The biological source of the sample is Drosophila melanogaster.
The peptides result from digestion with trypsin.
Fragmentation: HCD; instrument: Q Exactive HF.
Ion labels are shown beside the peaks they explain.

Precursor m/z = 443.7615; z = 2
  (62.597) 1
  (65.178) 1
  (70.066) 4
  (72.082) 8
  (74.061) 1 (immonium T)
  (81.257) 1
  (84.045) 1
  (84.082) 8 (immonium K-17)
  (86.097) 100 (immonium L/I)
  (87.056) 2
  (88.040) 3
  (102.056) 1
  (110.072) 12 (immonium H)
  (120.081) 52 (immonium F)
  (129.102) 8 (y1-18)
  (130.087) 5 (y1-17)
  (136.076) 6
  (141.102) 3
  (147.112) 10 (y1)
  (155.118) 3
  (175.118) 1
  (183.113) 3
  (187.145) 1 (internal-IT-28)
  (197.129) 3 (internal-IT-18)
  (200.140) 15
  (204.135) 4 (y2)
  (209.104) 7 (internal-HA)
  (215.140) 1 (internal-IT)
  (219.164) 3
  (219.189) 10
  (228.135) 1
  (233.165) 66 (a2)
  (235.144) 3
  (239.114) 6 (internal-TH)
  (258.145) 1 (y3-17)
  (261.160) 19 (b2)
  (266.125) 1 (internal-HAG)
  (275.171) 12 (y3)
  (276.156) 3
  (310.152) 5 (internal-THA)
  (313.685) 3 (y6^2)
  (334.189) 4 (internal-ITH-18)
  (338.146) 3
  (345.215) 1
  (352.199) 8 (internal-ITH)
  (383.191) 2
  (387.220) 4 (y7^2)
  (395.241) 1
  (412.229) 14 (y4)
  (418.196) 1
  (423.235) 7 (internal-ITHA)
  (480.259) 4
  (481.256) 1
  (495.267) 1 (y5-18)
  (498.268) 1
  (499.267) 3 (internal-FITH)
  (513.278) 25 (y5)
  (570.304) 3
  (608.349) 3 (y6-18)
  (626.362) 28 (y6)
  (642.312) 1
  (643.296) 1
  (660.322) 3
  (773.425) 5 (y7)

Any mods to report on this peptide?
No reportable modification.

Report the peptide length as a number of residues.
Number of residues: 8.

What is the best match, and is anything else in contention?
{"LFITHAGK": "99%"}